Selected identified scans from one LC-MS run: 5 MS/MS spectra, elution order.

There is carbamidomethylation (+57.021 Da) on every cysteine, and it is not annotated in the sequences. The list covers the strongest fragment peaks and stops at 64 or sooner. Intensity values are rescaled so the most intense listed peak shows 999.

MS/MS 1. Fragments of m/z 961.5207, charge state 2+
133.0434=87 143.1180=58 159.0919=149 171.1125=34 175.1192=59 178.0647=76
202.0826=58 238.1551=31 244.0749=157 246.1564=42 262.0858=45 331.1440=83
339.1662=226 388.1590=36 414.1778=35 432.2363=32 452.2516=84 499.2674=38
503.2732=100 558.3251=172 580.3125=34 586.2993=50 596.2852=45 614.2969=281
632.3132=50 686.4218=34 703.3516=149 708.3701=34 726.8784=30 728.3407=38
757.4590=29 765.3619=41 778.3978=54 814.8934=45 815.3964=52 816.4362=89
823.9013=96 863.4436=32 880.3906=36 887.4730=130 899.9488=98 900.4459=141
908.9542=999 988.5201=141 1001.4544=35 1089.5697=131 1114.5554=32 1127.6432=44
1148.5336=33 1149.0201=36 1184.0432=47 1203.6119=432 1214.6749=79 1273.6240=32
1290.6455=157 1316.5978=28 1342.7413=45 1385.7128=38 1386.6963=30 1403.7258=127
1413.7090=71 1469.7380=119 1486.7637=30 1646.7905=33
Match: [Gln->pyro-Glu]-QVQLQQSGAELAKPGASVK, good
Fragment matches:
133.0434=87(?) 143.1180=58(?) 159.0919=149(?) 171.1125=34(?) 175.1192=59(?) 178.0647=76(?)
202.0826=58(?) 238.1551=31(?) 244.0749=157(?) 246.1564=42(?) 262.0858=45(?) 331.1440=83(?)
339.1662=226(b3) 388.1590=36(?) 414.1778=35(?) 432.2363=32(?) 452.2516=84(b4) 499.2674=38(?)
503.2732=100(?) 558.3251=172(y6) 580.3125=34(b5) 586.2993=50(?) 596.2852=45(?) 614.2969=281(?)
632.3132=50(?) 686.4218=34(y7) 703.3516=149(?) 708.3701=34(b6) 726.8784=30(?) 728.3407=38(?)
757.4590=29(y8) 765.3619=41(?) 778.3978=54(?) 814.8934=45(?) 815.3964=52(?) 816.4362=89(?)
823.9013=96(?) 863.4436=32(?) 880.3906=36(?) 887.4730=130(?) 899.9488=98(?) 900.4459=141(?)
908.9542=999(?) 988.5201=141(?) 1001.4544=35(?) 1089.5697=131(?) 1114.5554=32(?) 1127.6432=44(y12)
1148.5336=33(?) 1149.0201=36(?) 1184.0432=47(?) 1203.6119=432(?) 1214.6749=79(y13) 1273.6240=32(?)
1290.6455=157(?) 1316.5978=28(?) 1342.7413=45(y14) 1385.7128=38(?) 1386.6963=30(?) 1403.7258=127(?)
1413.7090=71(?) 1469.7380=119(?) 1486.7637=30(?) 1646.7905=33(?)

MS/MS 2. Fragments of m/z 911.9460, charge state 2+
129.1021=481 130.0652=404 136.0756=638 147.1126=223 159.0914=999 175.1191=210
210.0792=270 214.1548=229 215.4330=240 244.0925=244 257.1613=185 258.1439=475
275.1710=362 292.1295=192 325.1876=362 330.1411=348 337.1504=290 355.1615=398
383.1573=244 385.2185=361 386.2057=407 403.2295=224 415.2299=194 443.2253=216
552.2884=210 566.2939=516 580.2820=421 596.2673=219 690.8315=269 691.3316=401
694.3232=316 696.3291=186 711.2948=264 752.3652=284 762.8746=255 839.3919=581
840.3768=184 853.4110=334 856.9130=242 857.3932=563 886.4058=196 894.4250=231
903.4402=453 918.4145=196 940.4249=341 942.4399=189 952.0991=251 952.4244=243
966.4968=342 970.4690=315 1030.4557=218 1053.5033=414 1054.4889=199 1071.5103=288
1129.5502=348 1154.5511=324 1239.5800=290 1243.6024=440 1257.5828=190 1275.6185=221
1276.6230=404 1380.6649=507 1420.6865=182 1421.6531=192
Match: ASGNIHNYLTWYQQK, firm
Fragment matches:
129.1021=481(y1-18) 130.0652=404(?) 136.0756=638(immonium Y) 147.1126=223(y1) 159.0914=999(immonium W) 175.1191=210(?)
210.0792=270(?) 214.1548=229(?) 215.4330=240(?) 244.0925=244(?) 257.1613=185(y2-18) 258.1439=475(y2-17)
275.1710=362(y2) 292.1295=192(internal-YQ) 325.1876=362(?) 330.1411=348(b4) 337.1504=290(?) 355.1615=398(?)
383.1573=244(?) 385.2185=361(y3-18) 386.2057=407(y3-17) 403.2295=224(y3) 415.2299=194(a5) 443.2253=216(b5)
552.2884=210(a6) 566.2939=516(y4) 580.2820=421(b6) 596.2673=219(?) 690.8315=269(y10^2) 691.3316=401(y10^2 iso1)
694.3232=316(b7) 696.3291=186(?) 711.2948=264(?) 752.3652=284(y5) 762.8746=255(?) 839.3919=581(b8-18)
840.3768=184(b8-17) 853.4110=334(y6) 856.9130=242(?) 857.3932=563(b8) 886.4058=196(?) 894.4250=231(?)
903.4402=453(precursor-17^2) 918.4145=196(?) 940.4249=341(?) 942.4399=189(?) 952.0991=251(?) 952.4244=243(?)
966.4968=342(y7) 970.4690=315(b9) 1030.4557=218(?) 1053.5033=414(b10-18) 1054.4889=199(b10-17) 1071.5103=288(b10)
1129.5502=348(y8) 1154.5511=324(?) 1239.5800=290(b11-18) 1243.6024=440(y9) 1257.5828=190(b11) 1275.6185=221(?)
1276.6230=404(?) 1380.6649=507(y10) 1420.6865=182(b12) 1421.6531=192(?)

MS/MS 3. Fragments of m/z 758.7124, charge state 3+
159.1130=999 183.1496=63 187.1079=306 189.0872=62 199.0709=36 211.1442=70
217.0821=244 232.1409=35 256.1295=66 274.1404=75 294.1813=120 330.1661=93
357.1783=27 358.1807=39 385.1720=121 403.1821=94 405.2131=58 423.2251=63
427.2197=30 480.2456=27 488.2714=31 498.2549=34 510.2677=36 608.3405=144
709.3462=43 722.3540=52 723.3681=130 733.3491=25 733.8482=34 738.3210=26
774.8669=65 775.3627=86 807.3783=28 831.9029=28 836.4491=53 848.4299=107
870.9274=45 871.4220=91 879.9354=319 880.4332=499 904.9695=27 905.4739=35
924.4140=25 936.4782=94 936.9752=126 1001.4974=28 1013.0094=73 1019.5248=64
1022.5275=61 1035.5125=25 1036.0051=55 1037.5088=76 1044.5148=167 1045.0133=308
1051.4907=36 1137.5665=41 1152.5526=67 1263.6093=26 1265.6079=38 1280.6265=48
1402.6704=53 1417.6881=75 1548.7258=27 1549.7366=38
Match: SVSELPIMHQDW[Oxidation]LNGKEFK, firm
Fragment matches:
159.1130=999(a2) 183.1496=63(internal-LP-28) 187.1079=306(b2) 189.0872=62(internal-SE-28) 199.0709=36(internal-SE-18) 211.1442=70(internal-LP)
217.0821=244(internal-SE) 232.1409=35(?) 256.1295=66(b3-18) 274.1404=75(b3) 294.1813=120(y2) 330.1661=93(internal-SEL)
357.1783=27(?) 358.1807=39(?) 385.1720=121(b4-18) 403.1821=94(b4) 405.2131=58(y3-18) 423.2251=63(y3)
427.2197=30(internal-SELP) 480.2456=27(?) 488.2714=31(?) 498.2549=34(b5-18) 510.2677=36(y8-18^2) 608.3405=144(y5)
709.3462=43(y11^2) 722.3540=52(?) 723.3681=130(?) 733.3491=25(?) 733.8482=34(?) 738.3210=26(?)
774.8669=65(y12^2) 775.3627=86(y12^2 iso1) 807.3783=28(?) 831.9029=28(?) 836.4491=53(?) 848.4299=107(?)
870.9274=45(y14-18^2) 871.4220=91(y14-17^2) 879.9354=319(y14^2) 880.4332=499(y14^2 iso1) 904.9695=27(?) 905.4739=35(?)
924.4140=25(?) 936.4782=94(y15^2) 936.9752=126(y15^2 iso1) 1001.4974=28(?) 1013.0094=73(?) 1019.5248=64(y8-18)
1022.5275=61(?) 1035.5125=25(y17-18^2) 1036.0051=55(y17-17^2) 1037.5088=76(?) 1044.5148=167(y17^2) 1045.0133=308(y17^2 iso1)
1051.4907=36(?) 1137.5665=41(precursor^2) 1152.5526=67(?) 1263.6093=26(y10-17) 1265.6079=38(?) 1280.6265=48(y10)
1402.6704=53(?) 1417.6881=75(y11) 1548.7258=27(y12) 1549.7366=38(y12 iso1)

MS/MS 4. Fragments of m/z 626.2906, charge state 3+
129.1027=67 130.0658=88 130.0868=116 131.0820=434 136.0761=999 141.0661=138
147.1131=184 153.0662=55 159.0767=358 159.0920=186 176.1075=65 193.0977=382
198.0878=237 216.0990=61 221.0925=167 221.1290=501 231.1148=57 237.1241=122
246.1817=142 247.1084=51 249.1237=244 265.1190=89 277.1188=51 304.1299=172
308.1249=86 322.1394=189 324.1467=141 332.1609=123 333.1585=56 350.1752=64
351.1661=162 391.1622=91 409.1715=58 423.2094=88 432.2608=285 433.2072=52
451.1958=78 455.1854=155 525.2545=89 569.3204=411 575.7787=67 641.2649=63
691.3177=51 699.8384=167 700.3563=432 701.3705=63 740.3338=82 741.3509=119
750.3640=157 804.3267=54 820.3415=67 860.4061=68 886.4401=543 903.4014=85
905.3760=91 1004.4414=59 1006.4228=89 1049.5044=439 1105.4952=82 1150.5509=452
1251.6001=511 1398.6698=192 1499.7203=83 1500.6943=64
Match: ASGYSFTNYWMHWVK, good / ASGYSFNTYWMHWVK, speculative
These differ by one swap of neighbours.
Fragment matches (first sequence):
129.1027=67(y1-18) 130.0658=88(?) 130.0868=116(y1-17) 131.0820=434(a2) 136.0761=999(immonium Y) 141.0661=138(b2-18)
147.1131=184(y1) 153.0662=55(?) 159.0767=358(b2) 159.0920=186(immonium W) 176.1075=65(?) 193.0977=382(internal-GY-28)
198.0878=237(b3-18) 216.0990=61(b3) 221.0925=167(internal-GY) 221.1290=501(internal-FT-28) 231.1148=57(internal-FT-18) 237.1241=122(?)
246.1817=142(y2) 247.1084=51(?) 249.1237=244(internal-FT) 265.1190=89(?) 277.1188=51(?) 304.1299=172(?)
308.1249=86(internal-SGY) 322.1394=189(?) 324.1467=141(internal-HW) 332.1609=123(?) 333.1585=56(?) 350.1752=64(?)
351.1661=162(?) 391.1622=91(?) 409.1715=58(?) 423.2094=88(?) 432.2608=285(y3) 433.2072=52(?)
451.1958=78(?) 455.1854=155(internal-WMH) 525.2545=89(y7^2) 569.3204=411(y4) 575.7787=67(?) 641.2649=63(internal-WMHW)
691.3177=51(?) 699.8384=167(?) 700.3563=432(y5) 701.3705=63(?) 740.3338=82(?) 741.3509=119(?)
750.3640=157(?) 804.3267=54(?) 820.3415=67(?) 860.4061=68(?) 886.4401=543(y6) 903.4014=85(?)
905.3760=91(?) 1004.4414=59(?) 1006.4228=89(?) 1049.5044=439(y7) 1105.4952=82(?) 1150.5509=452(?)
1251.6001=511(?) 1398.6698=192(?) 1499.7203=83(?) 1500.6943=64(?)

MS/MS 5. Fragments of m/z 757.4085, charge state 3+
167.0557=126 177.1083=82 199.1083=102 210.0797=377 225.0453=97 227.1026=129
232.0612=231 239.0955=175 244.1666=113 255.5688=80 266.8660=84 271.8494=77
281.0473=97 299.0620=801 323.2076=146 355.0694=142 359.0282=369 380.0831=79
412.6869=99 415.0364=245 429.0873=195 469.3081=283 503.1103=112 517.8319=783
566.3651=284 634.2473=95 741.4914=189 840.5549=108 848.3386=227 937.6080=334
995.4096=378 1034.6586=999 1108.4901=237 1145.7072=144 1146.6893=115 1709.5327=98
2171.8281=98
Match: TCEKDVDFIQPPVLLTLGPK, good
Fragment matches:
167.0557=126(?) 177.1083=82(?) 199.1083=102(?) 210.0797=377(?) 225.0453=97(?) 227.1026=129(?)
232.0612=231(?) 239.0955=175(?) 244.1666=113(y2) 255.5688=80(?) 266.8660=84(?) 271.8494=77(?)
281.0473=97(?) 299.0620=801(?) 323.2076=146(?) 355.0694=142(?) 359.0282=369(?) 380.0831=79(?)
412.6869=99(?) 415.0364=245(?) 429.0873=195(?) 469.3081=283(y9^2) 503.1103=112(?) 517.8319=783(y10^2)
566.3651=284(?) 634.2473=95(b5) 741.4914=189(y7) 840.5549=108(y8) 848.3386=227(b7) 937.6080=334(y9)
995.4096=378(b8) 1034.6586=999(y10) 1108.4901=237(b9) 1145.7072=144(?) 1146.6893=115(?) 1709.5327=98(?)
2171.8281=98(?)

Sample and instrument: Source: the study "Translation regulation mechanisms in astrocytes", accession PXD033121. Sample source (organism): Mus musculus. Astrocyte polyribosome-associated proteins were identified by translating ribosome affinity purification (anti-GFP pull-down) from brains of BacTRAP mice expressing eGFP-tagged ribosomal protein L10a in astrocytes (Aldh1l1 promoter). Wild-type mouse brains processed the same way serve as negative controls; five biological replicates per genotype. Peptides were produced with trypsin as the protease. Data were collected with HCD fragmentation on Q Exactive HF.